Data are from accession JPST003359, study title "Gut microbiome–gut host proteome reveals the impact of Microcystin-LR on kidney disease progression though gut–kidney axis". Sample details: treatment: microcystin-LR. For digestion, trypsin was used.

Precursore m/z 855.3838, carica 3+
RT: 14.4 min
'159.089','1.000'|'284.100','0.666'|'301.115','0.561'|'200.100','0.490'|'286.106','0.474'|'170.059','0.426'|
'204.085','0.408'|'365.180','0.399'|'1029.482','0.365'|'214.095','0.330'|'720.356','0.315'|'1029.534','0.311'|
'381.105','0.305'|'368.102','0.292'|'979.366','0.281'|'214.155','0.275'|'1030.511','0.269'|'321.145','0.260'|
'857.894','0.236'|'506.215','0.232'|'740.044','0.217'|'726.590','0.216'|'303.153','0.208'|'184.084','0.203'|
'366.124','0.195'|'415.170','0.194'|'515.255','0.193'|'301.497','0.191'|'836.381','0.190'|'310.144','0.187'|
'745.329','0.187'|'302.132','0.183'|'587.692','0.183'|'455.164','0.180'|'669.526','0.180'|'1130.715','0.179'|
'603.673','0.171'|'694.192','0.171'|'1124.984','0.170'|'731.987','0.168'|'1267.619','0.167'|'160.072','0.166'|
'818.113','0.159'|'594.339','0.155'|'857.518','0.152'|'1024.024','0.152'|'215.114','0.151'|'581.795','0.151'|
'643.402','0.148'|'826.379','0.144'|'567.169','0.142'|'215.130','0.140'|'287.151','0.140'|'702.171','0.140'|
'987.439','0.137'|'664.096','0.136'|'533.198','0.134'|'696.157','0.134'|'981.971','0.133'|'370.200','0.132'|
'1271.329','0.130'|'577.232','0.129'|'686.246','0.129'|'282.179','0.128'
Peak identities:
- 1029.53: y9
- 515.26: y9(2+)
- 1267.62: y11
- 720.36: y13(2+)
- 857.89: y15(2+)
- 981.97: y17(2+)
- 415.17: b3
- 284.10: b2-NH3
- 455.16: b4-NH3
- 301.12: internal NGE
- 159.09: imm W
Proposed sequence: WNNGETFTC[+71.0371]TATHPESETPLTR at M+1 - weak
Precursor neutral mass: 2563.130 Da (M+1 peak)